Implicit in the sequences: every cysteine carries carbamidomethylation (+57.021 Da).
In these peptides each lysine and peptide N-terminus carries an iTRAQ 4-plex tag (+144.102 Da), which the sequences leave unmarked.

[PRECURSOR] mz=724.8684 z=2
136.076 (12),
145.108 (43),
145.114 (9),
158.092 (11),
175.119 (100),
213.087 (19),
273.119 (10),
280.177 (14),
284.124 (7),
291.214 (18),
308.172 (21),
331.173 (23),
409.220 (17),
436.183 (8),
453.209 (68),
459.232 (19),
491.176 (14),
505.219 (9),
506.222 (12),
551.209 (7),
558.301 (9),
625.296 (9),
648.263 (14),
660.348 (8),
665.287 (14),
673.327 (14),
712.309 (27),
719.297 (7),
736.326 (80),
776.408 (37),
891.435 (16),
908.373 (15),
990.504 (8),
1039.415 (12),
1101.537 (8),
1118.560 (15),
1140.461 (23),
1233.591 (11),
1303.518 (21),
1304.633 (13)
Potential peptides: {"ADQVDTQQLMR": "99%"}
Mods: only the fixed ones
Mass error: +0.8 ppm
Intensity explained: 39%
Order not shown by the fragments: T6-M10
Explained peaks:
cleaved tag: 145.108
y1-17: 158.092
y1: 175.119
b2: 331.173
b3: 459.232
b4: 558.301
b5: 673.327
y6: 776.408
y7: 891.435
y8: 990.504
y9-17: 1101.537
y9: 1118.560
y10: 1233.591

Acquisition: Taxon: Mus musculus. Conditions of this sample: material: sperm; itraq mix: Cmtm4 knockout and wild type. Cleavage enzyme: trypsin. The instrument was Q Exactive.